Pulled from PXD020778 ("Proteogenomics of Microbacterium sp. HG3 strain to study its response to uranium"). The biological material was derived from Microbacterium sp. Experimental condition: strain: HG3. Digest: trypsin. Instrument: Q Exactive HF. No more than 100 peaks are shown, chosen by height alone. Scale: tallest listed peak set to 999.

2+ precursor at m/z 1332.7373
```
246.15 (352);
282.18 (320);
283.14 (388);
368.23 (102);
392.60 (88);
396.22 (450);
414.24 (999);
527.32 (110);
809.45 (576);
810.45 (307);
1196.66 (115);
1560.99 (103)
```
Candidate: VALTALQELAADLYAGGVVPANLPALN (60%)
Observed mass: 2663.460 Da
Interpreted peaks: y4 (414.24), y8 (809.45), y4-H2O (396.22), int(PAN) (283.14), y2 (246.15), int(LPA) (282.18), y8+i (810.45), b12 (1196.66), y5 (527.32)